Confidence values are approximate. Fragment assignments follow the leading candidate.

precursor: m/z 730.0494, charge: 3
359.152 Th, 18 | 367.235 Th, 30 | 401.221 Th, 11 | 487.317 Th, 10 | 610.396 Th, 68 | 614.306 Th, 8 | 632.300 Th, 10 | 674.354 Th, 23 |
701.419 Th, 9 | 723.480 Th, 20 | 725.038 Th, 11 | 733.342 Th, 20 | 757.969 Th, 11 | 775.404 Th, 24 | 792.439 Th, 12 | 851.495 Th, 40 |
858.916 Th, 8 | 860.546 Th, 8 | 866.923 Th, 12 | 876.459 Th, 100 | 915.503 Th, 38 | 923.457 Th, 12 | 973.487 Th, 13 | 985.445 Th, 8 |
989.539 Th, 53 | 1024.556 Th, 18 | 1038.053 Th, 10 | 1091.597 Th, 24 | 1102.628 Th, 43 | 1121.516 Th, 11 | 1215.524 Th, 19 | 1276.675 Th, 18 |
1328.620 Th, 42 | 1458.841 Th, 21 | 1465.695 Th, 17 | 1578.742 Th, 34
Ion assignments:
610.396: y6
723.480: y7 +L
860.546: y8 +H
487.317: y9 2+ +L
701.419: y13 2+
757.969: y14 2+ +L
915.503: y17 2+ +EGE
1215.524: b11
1328.620: b12 +L
1465.695: b13 +H
733.342: b13 2+
1578.742: b14 +L
866.923: b16 2+ +PG
923.457: b17 2+ +I
367.235: internal-PGIV
Proposed peptide: NDEEGELGKQDLHLPGIVPK
Assignment confidence: highly likely, 90%
Monoisotopic mass: 2187.1172 Da | Intensity explained: 42% | Bond coverage: 9 of 19 | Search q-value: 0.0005 | Residues whose order the peaks leave open: N1-E3, E4-E6, G8-D11, P15-G16, V18-K20

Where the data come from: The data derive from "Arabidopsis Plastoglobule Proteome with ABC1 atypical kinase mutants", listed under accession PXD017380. Species: Arabidopsis thaliana. Sample details: strain: Col-0; time: 2.5 weeks growth; medium: soil, 16 hour photoperiod. The enzyme used for digestion was trypsin. For these measurements the instrument was Q Exactive.